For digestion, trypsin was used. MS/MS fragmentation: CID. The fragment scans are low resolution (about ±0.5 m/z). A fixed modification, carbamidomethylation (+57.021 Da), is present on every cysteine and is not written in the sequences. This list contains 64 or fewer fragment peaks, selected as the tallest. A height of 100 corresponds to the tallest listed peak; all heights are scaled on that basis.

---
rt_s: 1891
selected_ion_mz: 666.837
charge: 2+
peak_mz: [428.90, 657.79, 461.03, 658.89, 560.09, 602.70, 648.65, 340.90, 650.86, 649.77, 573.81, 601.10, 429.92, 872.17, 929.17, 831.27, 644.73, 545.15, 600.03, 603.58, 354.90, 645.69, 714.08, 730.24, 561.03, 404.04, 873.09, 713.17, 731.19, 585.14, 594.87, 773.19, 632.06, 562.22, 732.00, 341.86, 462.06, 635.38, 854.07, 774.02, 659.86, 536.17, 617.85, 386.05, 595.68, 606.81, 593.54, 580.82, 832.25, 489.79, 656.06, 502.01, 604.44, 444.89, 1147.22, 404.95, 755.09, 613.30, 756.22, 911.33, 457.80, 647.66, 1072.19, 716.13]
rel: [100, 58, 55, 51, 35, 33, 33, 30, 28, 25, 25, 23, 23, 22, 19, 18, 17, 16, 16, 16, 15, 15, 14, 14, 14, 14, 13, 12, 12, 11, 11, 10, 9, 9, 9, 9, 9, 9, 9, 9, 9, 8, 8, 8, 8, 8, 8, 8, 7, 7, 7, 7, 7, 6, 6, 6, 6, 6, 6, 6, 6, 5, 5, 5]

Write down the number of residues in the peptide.
Peptide length = 13 residues.

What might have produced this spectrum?
SVEDATAVVGEQK
Estimated probability: 0.99

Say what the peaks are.
386.05 → y3-18
404.04 → y3
461.03 → y4
462.06 → y4 M+1
502.01 → b5
560.09 → y5
561.03 → y5 M+1
573.81 → y11^2
585.14 → b6-18
656.06 → b7-18
657.79 → p-18^2
713.17 → y7-17
730.24 → y7
755.09 → b8-18
773.19 → b8
831.27 → y8
832.25 → y8 M+1
872.17 → b9
873.09 → b9 M+1
911.33 → b10-18
929.17 → b10

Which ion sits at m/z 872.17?
m/z 872.17 corresponds to b9, i.e. the first 9 residues (SVEDATAVV), charge 1+.

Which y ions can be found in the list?
y3, y4, y5, y7, y8 and y11.

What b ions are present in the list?
b5, b8, b9 and b10.